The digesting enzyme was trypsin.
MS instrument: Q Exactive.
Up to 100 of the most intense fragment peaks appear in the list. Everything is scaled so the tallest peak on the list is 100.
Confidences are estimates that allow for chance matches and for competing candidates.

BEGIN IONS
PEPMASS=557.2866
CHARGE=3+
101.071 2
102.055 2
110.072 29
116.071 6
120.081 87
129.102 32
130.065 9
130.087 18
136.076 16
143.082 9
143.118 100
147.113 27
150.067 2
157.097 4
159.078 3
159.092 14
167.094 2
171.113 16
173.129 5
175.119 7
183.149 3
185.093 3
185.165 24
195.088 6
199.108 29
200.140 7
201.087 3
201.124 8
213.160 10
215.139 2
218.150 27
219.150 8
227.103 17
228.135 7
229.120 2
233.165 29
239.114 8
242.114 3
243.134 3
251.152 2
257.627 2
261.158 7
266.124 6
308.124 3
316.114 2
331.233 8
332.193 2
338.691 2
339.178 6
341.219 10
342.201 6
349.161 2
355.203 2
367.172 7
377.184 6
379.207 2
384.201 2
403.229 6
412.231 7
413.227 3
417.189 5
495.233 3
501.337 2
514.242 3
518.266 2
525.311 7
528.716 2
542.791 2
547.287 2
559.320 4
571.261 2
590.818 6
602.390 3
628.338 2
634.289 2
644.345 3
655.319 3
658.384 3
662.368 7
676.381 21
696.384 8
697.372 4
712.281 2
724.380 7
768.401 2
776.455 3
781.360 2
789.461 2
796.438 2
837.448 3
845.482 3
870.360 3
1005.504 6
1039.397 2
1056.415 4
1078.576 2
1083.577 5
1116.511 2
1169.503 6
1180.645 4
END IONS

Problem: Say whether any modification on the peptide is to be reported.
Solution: Yes, modified as follows: carbamidomethylation on C8.

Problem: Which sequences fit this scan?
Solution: GLGATHQC[Carbamidomethyl]GWTGLIAK (high, 99%)

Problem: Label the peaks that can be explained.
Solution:
| m/z | ion |
|---|---|
| 101.071 | imm. Q |
| 110.072 | imm. H |
| 129.102 | y1-H2O |
| 130.087 | y1-NH3 |
| 143.118 | a2 |
| 147.113 | y1 |
| 159.092 | imm. W |
| 171.113 | b2 |
| 200.140 | a3 |
| 201.124 | y2-NH3 |
| 218.150 | y2 |
| 228.135 | b3 |
| 331.233 | y3 |
| 349.161 | int(THQ-H2O) |
| 367.172 | int(THQ) |
| 501.337 | y5 |
| 602.390 | y6 |
| 845.482 | y8 |
| 1005.504 | y9 |
| 1169.503 | b11 |

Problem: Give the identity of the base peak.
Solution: The peak at m/z 143.118 belongs to a2, i.e. the first 2 residues (GL), charge 1+, minus CO.